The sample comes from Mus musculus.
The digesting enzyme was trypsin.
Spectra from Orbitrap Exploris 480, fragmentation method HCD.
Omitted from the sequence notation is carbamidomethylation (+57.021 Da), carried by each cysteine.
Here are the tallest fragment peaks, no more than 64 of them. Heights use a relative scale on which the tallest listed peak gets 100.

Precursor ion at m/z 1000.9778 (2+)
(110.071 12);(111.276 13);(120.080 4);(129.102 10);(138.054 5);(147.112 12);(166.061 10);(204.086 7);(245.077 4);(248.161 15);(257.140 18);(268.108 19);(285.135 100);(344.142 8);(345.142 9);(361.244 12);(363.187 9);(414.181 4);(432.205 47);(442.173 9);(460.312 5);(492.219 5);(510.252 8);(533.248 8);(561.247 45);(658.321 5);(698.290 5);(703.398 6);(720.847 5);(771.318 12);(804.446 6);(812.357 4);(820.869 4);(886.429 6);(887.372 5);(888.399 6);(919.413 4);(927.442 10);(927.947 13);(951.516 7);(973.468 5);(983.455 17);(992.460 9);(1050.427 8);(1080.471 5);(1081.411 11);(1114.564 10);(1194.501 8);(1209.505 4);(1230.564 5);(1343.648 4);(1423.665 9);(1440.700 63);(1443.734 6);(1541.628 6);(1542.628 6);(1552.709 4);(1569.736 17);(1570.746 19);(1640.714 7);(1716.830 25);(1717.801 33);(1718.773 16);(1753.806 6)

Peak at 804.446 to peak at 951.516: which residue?
The residue mass of phenylalanine (F) is 147.068, which matches the gap of 147.070.

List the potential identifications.
FHFEPNDYFTNEVLTK [0.99]

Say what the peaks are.
y_1: 147.112
y_2: 248.161
y_3: 361.244
y_4: 460.312
y_6: 703.398
y_7: 804.446
y_8: 951.516
y_9: 1114.564
y_11: 1343.648
y_12: 1440.700
y_12²⁺: 720.847
y_13: 1569.736
y_14: 1716.830
y_15²⁺: 927.442
b_2: 285.135
b_3: 432.205
b_4: 561.247
b_7: 887.372
b_8: 1050.427
b_12: 1541.628
b_12²⁺: 771.318
b_13: 1640.714
b_13²⁺: 820.869
b_14: 1753.806
y_1-H2O: 129.102
y_12-NH3: 1423.665
y_13-NH3: 1552.709
b_11-NH3²⁺: 698.290
b_13-NH3²⁺: 812.357
b_15-NH3²⁺: 919.413
a_2: 257.140
a_4: 533.248
prec-NH3²⁺: 992.460
int(TNE): 345.142
imm. H: 110.071
imm. F: 120.080
y_15²⁺+i: 927.947
b_12+i: 1542.628
y_13+i: 1570.746